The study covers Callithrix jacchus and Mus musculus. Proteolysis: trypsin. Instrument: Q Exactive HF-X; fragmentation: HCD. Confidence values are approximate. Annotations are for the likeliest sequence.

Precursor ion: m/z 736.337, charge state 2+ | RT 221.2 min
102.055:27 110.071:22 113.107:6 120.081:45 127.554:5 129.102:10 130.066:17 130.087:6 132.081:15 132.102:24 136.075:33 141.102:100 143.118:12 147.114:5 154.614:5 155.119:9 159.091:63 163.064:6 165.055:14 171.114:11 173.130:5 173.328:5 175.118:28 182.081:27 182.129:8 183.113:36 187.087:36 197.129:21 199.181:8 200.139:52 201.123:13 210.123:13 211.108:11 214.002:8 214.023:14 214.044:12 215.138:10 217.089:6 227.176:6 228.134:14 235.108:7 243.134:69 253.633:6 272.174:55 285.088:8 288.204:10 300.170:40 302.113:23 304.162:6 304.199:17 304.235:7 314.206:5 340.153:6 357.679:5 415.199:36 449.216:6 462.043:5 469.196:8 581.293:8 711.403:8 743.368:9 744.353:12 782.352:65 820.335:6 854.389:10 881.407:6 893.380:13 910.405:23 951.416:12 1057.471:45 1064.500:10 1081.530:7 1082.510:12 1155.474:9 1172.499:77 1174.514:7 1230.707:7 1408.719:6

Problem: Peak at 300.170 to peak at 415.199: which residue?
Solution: The gap comes to 115.029. The residue that fits is aspartate (D), residue mass 115.027.

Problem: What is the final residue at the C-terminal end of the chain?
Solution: That is arginine (R).

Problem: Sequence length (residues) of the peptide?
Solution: The peptide is 11 residues long.

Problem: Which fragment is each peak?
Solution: y1 at 175.118, y2 at 288.204, y3 at 449.216, y6 at 782.352, y7 at 910.405, y8 at 1057.471, y9 at 1172.499, b2 at 300.170, b3 at 415.199, y7-NH3 at 893.380, y9-NH3 at 1155.474, a2 at 272.174, E immonium at 102.055, F immonium at 120.081, W immonium at 159.091

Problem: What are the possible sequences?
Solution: LWDFQGFEC[+58.0055]IR
Match probability: 99%
Runners-up: n/a

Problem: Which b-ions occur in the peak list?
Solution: b2 and b3.